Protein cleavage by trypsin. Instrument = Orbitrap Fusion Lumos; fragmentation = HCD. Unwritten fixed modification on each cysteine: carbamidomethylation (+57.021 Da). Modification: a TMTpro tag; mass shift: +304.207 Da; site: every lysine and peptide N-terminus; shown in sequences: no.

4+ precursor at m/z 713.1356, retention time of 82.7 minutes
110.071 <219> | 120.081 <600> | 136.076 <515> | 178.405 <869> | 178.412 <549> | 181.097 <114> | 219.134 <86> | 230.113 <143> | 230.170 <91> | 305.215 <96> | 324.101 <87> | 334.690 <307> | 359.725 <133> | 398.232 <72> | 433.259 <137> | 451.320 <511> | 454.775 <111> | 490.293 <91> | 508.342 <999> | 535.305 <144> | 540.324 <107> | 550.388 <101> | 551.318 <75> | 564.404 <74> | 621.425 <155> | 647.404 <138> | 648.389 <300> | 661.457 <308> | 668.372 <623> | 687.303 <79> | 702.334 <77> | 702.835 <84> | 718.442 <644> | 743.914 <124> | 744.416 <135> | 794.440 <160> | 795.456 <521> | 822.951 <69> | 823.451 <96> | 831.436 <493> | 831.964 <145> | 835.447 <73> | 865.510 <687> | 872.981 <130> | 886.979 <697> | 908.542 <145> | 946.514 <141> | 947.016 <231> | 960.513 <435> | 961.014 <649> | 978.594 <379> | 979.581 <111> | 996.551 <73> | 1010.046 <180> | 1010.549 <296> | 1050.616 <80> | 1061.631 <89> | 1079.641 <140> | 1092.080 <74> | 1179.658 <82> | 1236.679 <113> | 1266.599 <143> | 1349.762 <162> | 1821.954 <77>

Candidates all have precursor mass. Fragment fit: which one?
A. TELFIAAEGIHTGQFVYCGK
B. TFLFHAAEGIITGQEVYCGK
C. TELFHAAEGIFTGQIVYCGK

The peptide is TELFIAAEGIHTGQFVYCGK (A). Per candidate, the matched b and y ions number 20 for A, 8 for B and 10 for C.

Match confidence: very strong, 99%
Fragment assignments:
- 110.07: Imm-H
- 120.08: Imm-F
- 136.08: Imm-Y
- 305.22: cleaved tag
- 324.10: YC internal
- 334.69: y3++
- 451.32: y1
- 508.34: y2
- 535.31: b2
- 648.39: b3
- 668.37: y3
- 743.91: b11++
- 744.42: b11++ isotope
- 794.44: b12++
- 795.46: b4
- 822.95: b13++
- 823.45: b13++ isotope
- 831.44: y4
- 886.98: b14++
- 908.54: b5
- 960.51: b15++
- 961.01: b15++ isotope
- 979.58: b6
- 1010.05: b16++
- 1010.55: b16++ isotope
- 1050.62: b7
- 1179.66: b8
- 1236.68: b9
- 1349.76: b10